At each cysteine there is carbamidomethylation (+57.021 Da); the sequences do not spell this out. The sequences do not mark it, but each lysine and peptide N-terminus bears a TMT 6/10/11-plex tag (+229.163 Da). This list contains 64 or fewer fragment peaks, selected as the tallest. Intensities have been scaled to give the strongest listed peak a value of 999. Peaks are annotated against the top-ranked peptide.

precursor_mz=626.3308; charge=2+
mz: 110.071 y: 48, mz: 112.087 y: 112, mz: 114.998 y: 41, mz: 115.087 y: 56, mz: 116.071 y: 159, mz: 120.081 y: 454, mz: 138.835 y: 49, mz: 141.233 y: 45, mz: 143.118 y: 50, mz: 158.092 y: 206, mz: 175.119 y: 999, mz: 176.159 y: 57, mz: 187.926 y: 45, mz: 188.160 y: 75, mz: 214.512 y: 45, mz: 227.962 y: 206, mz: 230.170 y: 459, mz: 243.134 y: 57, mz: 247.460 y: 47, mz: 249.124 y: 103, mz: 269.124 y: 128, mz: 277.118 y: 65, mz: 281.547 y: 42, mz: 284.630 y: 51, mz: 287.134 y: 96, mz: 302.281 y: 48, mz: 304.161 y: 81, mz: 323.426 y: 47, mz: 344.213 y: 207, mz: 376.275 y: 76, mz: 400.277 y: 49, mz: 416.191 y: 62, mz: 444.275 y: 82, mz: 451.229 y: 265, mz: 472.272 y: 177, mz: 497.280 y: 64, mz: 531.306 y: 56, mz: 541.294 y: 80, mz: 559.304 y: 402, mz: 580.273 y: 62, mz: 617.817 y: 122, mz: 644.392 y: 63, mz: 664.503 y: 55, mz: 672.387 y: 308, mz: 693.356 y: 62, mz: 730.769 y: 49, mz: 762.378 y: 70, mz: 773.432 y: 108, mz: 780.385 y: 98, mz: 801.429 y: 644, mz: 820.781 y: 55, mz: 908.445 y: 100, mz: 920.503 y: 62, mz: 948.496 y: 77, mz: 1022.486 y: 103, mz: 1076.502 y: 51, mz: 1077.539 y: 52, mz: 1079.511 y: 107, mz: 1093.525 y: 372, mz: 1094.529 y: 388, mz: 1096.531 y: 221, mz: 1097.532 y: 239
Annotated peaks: {"175.119": "y1 +R", "304.161": "y2 +E", "451.229": "y3 +F", "580.273": "y4 +E", "693.356": "y5 +L", "780.385": "y6 +S", "908.445": "y7 +Q", "344.213": "b1 +N", "472.272": "b2 +Q", "559.304": "b3 +S", "672.387": "b4 +L", "801.429": "b5 +E", "948.496": "b6 +F", "1077.539": "b7 +E", "158.092": "y1-NH3", "287.134": "y2-NH3", "762.378": "y6-H2O", "541.294": "b3-H2O", "444.275": "a2", "531.306": "a3", "644.392": "a4", "773.432": "a5", "920.503": "a6", "617.817": "prec-NH3^2", "243.134": "int. LE", "249.124": "int. EF-CO", "277.118": "int. EF", "112.087": "R-NH3 immonium", "120.081": "F immonium", "230.170": "intact tag"}
ID: NQSLEFER
Estimated confidence: firm
Chemical formula: C51[13C]4H87N14[15N]O18 | Precursor mass error: +1.0 ppm | Explained intensity: 65% | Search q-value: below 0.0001 | Precursor neutral mass: 1250.647 Da | Order not shown by the fragments: none

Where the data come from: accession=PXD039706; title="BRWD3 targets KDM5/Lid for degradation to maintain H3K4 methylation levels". The biological material was derived from Drosophila melanogaster. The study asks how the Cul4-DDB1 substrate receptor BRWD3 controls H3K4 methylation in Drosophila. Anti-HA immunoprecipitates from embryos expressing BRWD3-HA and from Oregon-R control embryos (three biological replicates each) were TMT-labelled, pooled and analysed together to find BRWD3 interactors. Sample details: material: embryos; time: 18-24 h after egg laying; extract: anti-HA immunoprecipitation; mixed conditions: BRWD3-HA IP and Oregon-R control IP, 3 replicates each. enzyme=trypsin. Spectra were recorded on Orbitrap Fusion using HCD fragmentation.